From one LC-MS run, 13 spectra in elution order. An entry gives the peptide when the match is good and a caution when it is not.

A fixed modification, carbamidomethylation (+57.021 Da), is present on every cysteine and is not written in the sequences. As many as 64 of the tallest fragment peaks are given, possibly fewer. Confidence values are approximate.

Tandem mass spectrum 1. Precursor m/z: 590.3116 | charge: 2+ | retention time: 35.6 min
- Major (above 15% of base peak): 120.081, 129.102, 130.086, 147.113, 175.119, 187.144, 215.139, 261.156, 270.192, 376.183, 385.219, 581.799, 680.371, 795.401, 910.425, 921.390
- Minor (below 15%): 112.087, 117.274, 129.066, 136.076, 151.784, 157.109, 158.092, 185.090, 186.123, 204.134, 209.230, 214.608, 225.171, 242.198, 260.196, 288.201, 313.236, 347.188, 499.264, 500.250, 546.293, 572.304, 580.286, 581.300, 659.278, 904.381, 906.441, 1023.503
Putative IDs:
1) RLDDFWSLK: 99%
Elemental formula: C55H82N14O15
Protein: Muskelin (MKLN1, Q9UL63)
Peak assignments: 112.087 -> R-NH3 immonium; 120.081 -> F immonium; 129.102 -> y1-H2O; 130.086 -> y1-NH3; 147.113 -> y1; 242.198 -> a2; 260.196 -> y2; 270.192 -> b2; 385.219 -> b3; 500.250 -> b4; 581.300 -> prec-H2O^2; 581.799 -> prec-NH3^2; 680.371 -> y5; 795.401 -> y6; 910.425 -> y7; 1023.503 -> y8

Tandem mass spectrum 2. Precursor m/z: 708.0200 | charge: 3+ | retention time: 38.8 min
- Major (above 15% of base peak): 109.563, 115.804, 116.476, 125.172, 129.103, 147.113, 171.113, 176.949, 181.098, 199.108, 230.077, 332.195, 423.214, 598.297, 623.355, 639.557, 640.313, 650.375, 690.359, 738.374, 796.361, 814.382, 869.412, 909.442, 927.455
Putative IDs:
1) M[+15.9949]LEHLSSLPTQMDYKGQK: 90%
Elemental formula: C91H148N24O30S2
Protein: Signal peptidase complex subunit 1 (SPCS1, Q9Y6A9)
Peak assignments: 129.103 -> y1-H2O; 147.113 -> y1; 171.113 -> PT-CO internal; 181.098 -> PT-H2O internal; 199.108 -> PT internal; 332.195 -> y3; 598.297 -> y10^2; 623.355 -> y5; 640.313 -> b5; 738.374 -> y6; 796.361 -> b7-H2O; 814.382 -> b7; 869.412 -> y7; 909.442 -> b8-H2O; 927.455 -> b8

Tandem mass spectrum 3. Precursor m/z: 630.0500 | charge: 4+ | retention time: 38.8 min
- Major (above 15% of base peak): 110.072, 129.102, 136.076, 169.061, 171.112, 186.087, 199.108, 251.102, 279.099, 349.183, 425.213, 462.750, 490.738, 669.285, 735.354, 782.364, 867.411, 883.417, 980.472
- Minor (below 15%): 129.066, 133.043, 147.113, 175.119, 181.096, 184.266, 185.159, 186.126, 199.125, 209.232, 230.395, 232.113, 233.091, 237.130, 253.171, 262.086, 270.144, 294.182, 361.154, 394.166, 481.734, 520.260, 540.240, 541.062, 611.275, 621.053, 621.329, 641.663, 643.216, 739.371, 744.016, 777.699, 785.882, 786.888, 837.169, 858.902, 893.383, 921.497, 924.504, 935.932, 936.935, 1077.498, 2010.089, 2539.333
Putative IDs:
1) GQTCVVHYTGMLEDGKKFDSSR at M+2: 99%
Elemental formula: C106H167N31O36S2
Protein: Peptidyl-prolyl cis-trans isomerase FKBP1A (FKBP1A, P62942)
Peak assignments: 110.072 -> H immonium; 133.043 -> C(cam) immonium; 136.076 -> Y immonium; 169.061 -> b2-NH3; 175.119 -> y1; 186.087 -> b2; 349.183 -> y3; 361.154 -> TCV internal; 462.750 -> y8^2; 520.260 -> y9^2; 611.275 -> y5; 735.354 -> y13^2; 739.371 -> y6; 782.364 -> b7; 785.882 -> y14^2; 858.902 -> y15-NH3^2; 867.411 -> y15^2; 924.504 -> y8; 935.932 -> y16^2

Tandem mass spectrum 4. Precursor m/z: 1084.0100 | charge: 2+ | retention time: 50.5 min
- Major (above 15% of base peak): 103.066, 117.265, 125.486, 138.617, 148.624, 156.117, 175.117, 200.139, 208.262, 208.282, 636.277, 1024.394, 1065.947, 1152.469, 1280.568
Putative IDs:
1) NLTDTDLIKQCIDECTAR at M+1: 50%
2) N[+0.9840]LTDTDLIKQCIDECTAR: 10%
Peak assignments under the best match: 175.117 -> y1; 200.139 -> a2; 636.277 -> y5; 1152.469 -> y9; 1280.568 -> y10

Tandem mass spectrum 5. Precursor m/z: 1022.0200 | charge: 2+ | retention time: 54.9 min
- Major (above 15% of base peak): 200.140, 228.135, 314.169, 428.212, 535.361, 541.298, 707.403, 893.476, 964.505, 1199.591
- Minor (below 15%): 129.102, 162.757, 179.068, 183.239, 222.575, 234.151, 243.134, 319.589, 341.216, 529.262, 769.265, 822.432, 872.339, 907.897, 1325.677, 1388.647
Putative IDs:
1) LNLEAINYM[+15.9949]AADGDFKIK at M+1: 99%
Elemental formula: C91H144N22O29S
Protein: Galectin-1 (LGALS1, P09382)
Peak assignments: 129.102 -> y1-H2O; 200.140 -> a2; 228.135 -> b2; 243.134 -> LE internal; 314.169 -> LEA internal; 341.216 -> b3; 428.212 -> NLEA internal; 535.361 -> y4; 541.298 -> b5; 707.403 -> y6; 822.432 -> y7; 893.476 -> y8; 964.505 -> y9; 1388.647 -> y12

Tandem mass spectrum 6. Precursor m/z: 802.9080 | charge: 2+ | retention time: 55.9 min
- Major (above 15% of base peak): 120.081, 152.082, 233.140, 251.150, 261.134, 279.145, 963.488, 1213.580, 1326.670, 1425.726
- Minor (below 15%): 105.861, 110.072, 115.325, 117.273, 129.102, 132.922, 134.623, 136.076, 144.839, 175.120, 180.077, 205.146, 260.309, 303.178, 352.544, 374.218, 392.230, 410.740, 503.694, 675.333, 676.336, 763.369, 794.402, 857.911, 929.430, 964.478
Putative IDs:
1) [+42.0106]-HVISYSLSPFEQR: 75%
Peak assignments: 110.072 -> H immonium; 120.081 -> F immonium; 136.076 -> Y immonium; 152.082 -> a1; 175.120 -> y1; 180.077 -> b1; 251.150 -> a2; 261.134 -> b2-H2O; 279.145 -> b2; 303.178 -> y2; 374.218 -> b3-H2O; 392.230 -> b3; 676.336 -> y5; 763.369 -> y6; 794.402 -> prec-NH3^2; 963.488 -> y8; 1213.580 -> y10; 1326.670 -> y11; 1425.726 -> y12

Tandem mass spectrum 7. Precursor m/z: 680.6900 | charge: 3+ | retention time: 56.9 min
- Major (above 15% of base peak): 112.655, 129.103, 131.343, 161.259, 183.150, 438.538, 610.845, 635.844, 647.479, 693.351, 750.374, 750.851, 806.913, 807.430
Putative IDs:
1) ESPLLNDYRGFLAEMKR at M+1: 90%
Elemental formula: C90H143N25O27S
Peak assignments: 635.844 -> y10^2; 693.351 -> y11^2; 750.374 -> y12^2; 806.913 -> y13^2

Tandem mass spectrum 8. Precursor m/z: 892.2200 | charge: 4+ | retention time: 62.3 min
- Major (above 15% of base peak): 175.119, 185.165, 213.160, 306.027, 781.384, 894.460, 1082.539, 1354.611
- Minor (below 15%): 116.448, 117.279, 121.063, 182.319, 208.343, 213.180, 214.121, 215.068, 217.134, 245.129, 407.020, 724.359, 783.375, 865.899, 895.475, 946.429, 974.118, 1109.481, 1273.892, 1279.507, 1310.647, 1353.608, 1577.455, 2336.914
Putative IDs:
1) LVVNFPNYHQTSEIVGDKLVEVSTIGGVTYER at M+2: 55%
Peak assignments: 175.119 -> y1; 185.165 -> a2; 213.160 -> b2; 217.134 -> FP-CO internal; 245.129 -> FP internal; 724.359 -> y6; 781.384 -> y7; 894.460 -> y8; 1082.539 -> y10; 1310.647 -> y12

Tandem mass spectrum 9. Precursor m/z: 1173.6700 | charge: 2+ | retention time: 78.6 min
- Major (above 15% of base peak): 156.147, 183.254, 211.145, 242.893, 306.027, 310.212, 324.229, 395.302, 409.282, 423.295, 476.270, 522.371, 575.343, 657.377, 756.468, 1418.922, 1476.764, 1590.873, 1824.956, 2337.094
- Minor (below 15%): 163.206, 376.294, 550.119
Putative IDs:
1) LPLVVSFIASSSAN[+0.9840]TGLIVSLEK: 75%
2) LPLVVSFIASSSANTGLIVSLEK at M+1: 10%
Protein: Ragulator complex protein LAMTOR3 (LAMTOR3, Q9UHA4)
Peak assignments under the best match: 211.145 -> b2; 310.212 -> PLV internal; 324.229 -> b3; 395.302 -> a4; 409.282 -> PLVV internal; 423.295 -> b4; 476.270 -> y4; 522.371 -> b5; 575.343 -> y5; 756.468 -> b7; 1590.873 -> y16; 1824.956 -> y18

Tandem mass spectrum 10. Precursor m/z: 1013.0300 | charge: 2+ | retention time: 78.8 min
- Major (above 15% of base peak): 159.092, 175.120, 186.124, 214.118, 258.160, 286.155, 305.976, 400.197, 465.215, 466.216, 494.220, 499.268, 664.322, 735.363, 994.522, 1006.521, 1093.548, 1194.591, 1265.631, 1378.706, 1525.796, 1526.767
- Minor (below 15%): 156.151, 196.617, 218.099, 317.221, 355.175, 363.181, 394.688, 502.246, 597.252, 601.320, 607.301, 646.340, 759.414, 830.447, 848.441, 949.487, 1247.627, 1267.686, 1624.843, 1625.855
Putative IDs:
1) NVWVFLATSGTLAGIMGMR at M+1: 99%
Elemental formula: C91H146N24O24S2
Protein: Transmembrane protein 14C (TMEM14C, Q9P0S9)
Peak assignments: 159.092 -> W immonium; 175.120 -> y1; 186.124 -> a2; 214.118 -> b2; 258.160 -> VW-CO internal; 286.155 -> VW internal; 363.181 -> y3; 400.197 -> b3; 494.220 -> y4; 499.268 -> b4; 607.301 -> y5; 646.340 -> b5; 664.322 -> y6; 735.363 -> y7; 759.414 -> b6; 830.447 -> b7; 848.441 -> y8; 949.487 -> y9; 1006.521 -> y10; 1093.548 -> y11; 1194.591 -> y12; 1247.627 -> y13-H2O; 1265.631 -> y13; 1378.706 -> y14; 1525.796 -> y15; 1624.843 -> y16; 1625.855 -> y16 M+1

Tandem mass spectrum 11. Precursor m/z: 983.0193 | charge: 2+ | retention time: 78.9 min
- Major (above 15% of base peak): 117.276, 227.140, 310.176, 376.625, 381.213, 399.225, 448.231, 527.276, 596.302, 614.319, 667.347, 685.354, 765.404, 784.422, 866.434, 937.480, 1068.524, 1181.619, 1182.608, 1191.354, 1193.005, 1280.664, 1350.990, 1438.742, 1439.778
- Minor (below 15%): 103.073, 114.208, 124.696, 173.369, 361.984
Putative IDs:
1) [+26.0157]-LSTAQSAVLMATGFIWSR: 90%
Protein: Mitochondrial pyruvate carrier 2 (MPC2, O95563)
Peak assignments: 227.140 -> b2; 310.176 -> b3-H2O; 381.213 -> b4-H2O; 399.225 -> b4; 448.231 -> y3; 527.276 -> b5; 596.302 -> b6-H2O; 614.319 -> b6; 667.347 -> b7-H2O; 685.354 -> b7; 765.404 -> y6; 784.422 -> b8; 937.480 -> y8; 1068.524 -> y9; 1181.619 -> y10; 1182.608 -> b12-H2O; 1280.664 -> y11; 1438.742 -> y13

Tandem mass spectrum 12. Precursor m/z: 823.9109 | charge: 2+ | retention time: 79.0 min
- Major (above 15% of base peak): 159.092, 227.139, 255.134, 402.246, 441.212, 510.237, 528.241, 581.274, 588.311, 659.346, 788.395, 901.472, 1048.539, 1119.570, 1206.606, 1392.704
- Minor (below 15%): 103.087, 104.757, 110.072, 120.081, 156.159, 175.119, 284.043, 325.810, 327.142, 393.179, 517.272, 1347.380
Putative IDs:
1) [+26.0157]-VEWSAFLEAADNLR: 90%
Protein: Multifunctional methyltransferase subunit TRM112-like protein (TRMT112, Q9UI30)
Peak assignments: 120.081 -> F immonium; 159.092 -> W immonium; 175.119 -> y1; 227.139 -> a2; 255.134 -> b2; 402.246 -> y3; 441.212 -> b3; 510.237 -> b4-H2O; 517.272 -> y4; 528.241 -> b4; 581.274 -> b5-H2O; 588.311 -> y5; 659.346 -> y6; 788.395 -> y7; 901.472 -> y8; 1048.539 -> y9; 1119.570 -> y10; 1206.606 -> y11; 1392.704 -> y12

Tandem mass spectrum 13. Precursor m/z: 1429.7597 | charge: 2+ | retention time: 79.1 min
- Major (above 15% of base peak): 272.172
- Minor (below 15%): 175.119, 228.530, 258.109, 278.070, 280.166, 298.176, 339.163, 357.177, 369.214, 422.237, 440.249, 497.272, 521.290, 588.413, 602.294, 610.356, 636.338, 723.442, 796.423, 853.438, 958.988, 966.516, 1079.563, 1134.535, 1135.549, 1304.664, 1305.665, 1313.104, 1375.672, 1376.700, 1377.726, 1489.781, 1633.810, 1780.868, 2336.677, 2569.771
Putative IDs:
1) [+42.0106]-AGSVPSLAAGLLFGSLAGLGAYQLSQDPR: 40%
Peak assignments: 175.119 -> y1; 258.109 -> b3; 272.172 -> y2; 280.166 -> PSL-H2O internal; 298.176 -> PSL internal; 339.163 -> b4-H2O; 357.177 -> b4; 369.214 -> PSLA internal; 440.249 -> PSLAA internal; 497.272 -> PSLAAG internal; 602.294 -> y5; 636.338 -> b7-H2O; 796.423 -> b9; 853.438 -> b10; 966.516 -> b11; 1134.535 -> y10; 1304.664 -> y12; 1375.672 -> y13

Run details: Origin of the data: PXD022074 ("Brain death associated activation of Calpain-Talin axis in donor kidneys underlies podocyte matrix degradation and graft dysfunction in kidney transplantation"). Organism of origin: Homo sapiens. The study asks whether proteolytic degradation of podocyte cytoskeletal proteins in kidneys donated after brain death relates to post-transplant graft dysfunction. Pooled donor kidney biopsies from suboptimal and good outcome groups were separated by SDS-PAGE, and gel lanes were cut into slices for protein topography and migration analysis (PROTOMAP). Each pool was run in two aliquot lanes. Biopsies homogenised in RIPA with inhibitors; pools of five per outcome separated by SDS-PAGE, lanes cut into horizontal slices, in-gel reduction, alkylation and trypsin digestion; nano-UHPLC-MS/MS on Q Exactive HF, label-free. Digest: trypsin. Mass spectrometer used: Q Exactive HF.